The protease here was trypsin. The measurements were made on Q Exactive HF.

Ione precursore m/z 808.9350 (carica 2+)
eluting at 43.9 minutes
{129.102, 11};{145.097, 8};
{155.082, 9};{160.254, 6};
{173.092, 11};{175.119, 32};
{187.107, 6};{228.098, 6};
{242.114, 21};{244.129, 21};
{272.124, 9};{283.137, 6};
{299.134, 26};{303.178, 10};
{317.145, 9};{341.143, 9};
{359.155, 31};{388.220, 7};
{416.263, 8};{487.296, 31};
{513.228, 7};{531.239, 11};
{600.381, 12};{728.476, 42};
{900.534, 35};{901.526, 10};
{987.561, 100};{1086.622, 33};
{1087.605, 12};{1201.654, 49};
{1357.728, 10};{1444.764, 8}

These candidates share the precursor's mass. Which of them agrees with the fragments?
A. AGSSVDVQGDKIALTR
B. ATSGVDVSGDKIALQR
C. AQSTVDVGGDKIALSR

B, peptide ATSGVDVSGDKIALQR. The b and y ion matches total 1 for A, 15 for B and 1 for C.

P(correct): 99%
Peak annotations:
175.119 → y1
303.178 → y2
416.263 → y3
487.296 → y4
600.381 → y5
728.476 → y6
900.534 → y8
987.561 → y9
1086.622 → y10
1201.654 → y11
1357.728 → y13
1444.764 → y14
173.092 → b2
317.145 → b4
531.239 → b6
155.082 → b2-H2O
242.114 → b3-H2O
299.134 → b4-H2O
513.228 → b6-H2O
145.097 → a2
187.107 → VS internal
244.129 → DK internal
272.124 → GVD internal
359.155 → SGVD internal